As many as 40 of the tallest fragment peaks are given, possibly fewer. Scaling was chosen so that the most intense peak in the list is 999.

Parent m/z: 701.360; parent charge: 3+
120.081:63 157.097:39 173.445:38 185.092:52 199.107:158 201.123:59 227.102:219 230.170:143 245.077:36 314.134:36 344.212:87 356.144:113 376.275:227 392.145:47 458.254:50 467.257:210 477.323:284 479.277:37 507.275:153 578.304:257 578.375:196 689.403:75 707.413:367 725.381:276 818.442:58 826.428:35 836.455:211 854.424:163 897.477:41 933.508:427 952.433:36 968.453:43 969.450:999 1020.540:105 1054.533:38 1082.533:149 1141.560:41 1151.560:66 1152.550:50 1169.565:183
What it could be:
#1 [+229.1629]-NYAFEDISPEETTK[+229.1629], probability 0.99
Monoisotopic mass: 2101.0621 Da | Bonds covered: 12 of 13
Peak identities: 376.28 -> y1, 477.32 -> y2, 578.38 -> y3, 707.41 -> y4, 836.46 -> y5, 933.51 -> y6, 467.26 -> y6^2+, 1020.54 -> y7, 344.21 -> b1, 507.28 -> b2, 725.38 -> b4, 854.42 -> b5, 969.45 -> b6, 1082.53 -> b7, 1169.57 -> b8, 689.40 -> y4-18, 818.44 -> y5-18, 458.25 -> y6-18^2+, 1151.56 -> b8-18, 479.28 -> a2, 826.43 -> a5, 1054.53 -> a7, 157.10 -> internal SP-28, 185.09 -> internal SP, 199.11 -> internal PE-28, 201.12 -> internal IS, 227.10 -> internal PE, 245.08 -> internal ED, 314.13 -> internal SPE, 356.14 -> internal PEE, 392.15 -> internal FED, 120.08 -> immonium F, 230.17 -> whole tag

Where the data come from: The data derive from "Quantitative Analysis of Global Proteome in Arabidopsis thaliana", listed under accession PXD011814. Sample from Arabidopsis thaliana. Proteins were digested with trypsin. Spectra from Q Exactive, fragmentation method HCD.